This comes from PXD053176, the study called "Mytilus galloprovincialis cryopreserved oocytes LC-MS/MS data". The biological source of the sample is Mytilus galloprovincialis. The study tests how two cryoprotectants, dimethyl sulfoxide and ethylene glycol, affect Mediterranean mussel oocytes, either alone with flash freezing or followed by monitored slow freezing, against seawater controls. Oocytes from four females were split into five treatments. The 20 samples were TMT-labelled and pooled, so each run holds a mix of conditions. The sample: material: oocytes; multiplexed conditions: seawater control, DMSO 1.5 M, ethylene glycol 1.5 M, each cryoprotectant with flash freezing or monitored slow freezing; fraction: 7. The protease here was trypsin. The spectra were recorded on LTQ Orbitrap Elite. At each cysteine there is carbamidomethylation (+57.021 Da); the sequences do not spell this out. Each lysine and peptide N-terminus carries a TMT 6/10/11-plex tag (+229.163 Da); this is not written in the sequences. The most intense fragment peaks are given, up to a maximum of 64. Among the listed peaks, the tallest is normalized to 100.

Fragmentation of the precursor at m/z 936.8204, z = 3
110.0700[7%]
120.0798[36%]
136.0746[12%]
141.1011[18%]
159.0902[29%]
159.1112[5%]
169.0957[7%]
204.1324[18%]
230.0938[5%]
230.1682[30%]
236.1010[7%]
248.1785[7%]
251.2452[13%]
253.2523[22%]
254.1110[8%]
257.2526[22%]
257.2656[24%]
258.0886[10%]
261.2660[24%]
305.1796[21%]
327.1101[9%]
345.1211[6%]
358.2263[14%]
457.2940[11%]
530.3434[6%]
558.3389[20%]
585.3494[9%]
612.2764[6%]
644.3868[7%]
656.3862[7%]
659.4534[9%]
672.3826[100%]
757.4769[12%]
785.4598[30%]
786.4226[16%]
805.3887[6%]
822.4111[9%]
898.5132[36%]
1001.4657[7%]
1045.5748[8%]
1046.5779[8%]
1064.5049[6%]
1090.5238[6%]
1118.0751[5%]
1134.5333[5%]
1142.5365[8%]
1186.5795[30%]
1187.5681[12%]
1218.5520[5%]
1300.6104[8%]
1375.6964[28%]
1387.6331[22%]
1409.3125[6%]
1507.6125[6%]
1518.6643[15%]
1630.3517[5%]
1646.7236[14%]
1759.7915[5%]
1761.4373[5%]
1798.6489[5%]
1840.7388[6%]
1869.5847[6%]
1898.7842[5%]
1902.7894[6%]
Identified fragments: y5+ 612.2764; y7+ 822.4111; y9+ 1064.5049; y12+ 1375.6964; b2+ 457.2940; b3+ 585.3494; b4+ 656.3862; b6+ 898.5132; b7+ 1045.5748; y7-NH3+ 805.3887; Imm-H 110.0700; Imm-F 120.0798; whole tag 230.1682; b7+ 13C 1046.5779
Top hit: VQQAELFMGSLPTLQNPLNHGER
Posterior probability: 90%
Other candidates: none close
Molecular formula: C120[13C]4H199N34[15N]O37S
Theoretical neutral mass: 2807.4591 Da
Precursor error: -7.0 ppm
Explained intensity: 23%
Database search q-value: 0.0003
Species: Mytilus galloprovincialis
Residues whose order the peaks leave open: V1-Q2, E5-L6, M8-L11, P12-L14, Q15-N16, P17-L18, N19-R23